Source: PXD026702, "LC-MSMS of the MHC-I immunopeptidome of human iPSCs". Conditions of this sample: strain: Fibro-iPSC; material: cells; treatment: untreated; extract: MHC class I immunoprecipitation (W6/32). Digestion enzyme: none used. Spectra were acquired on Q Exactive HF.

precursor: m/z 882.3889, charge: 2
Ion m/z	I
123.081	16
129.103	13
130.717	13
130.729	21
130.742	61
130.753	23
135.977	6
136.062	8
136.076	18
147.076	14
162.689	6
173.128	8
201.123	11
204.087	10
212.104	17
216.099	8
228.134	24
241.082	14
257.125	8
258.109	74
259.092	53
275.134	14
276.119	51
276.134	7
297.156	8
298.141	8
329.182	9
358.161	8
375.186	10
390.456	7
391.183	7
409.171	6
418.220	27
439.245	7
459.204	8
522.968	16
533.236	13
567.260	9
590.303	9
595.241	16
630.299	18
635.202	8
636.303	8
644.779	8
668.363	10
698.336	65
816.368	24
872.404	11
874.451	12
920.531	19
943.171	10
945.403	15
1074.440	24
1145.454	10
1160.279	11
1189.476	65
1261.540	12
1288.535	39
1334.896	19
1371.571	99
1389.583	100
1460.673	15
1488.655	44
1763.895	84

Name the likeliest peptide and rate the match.
1. RFNPDGEEEDVTVQE, 99%

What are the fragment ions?
276.12 (y2 +QE) | 375.19 (y3 +V) | 418.22 (b3 +RFN) | 630.30 (b5 +PD) | 816.37 (b7 +GE) | 945.40 (b8 +E) | 1074.44 (b9 +E) | 1189.48 (b10 +D) | 595.24 (b10 2+) | 1288.54 (b11 +V) | 644.78 (b11 2+) | 1389.58 (b12 +T) | 1488.66 (b13 +V) | 258.11 (y2-H2O) | 259.09 (y2-NH3) | 358.16 (y3-NH3) | 459.20 (y4-NH3) | 1371.57 (b12-H2O) | 1460.67 (a13) | 173.13 (internal-VT-CO) | 201.12 (internal-VT) | 212.10 (internal-NP) | 228.13 (internal-VQ) | 329.18 (internal-TVQ)

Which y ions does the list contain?
y2 and y3.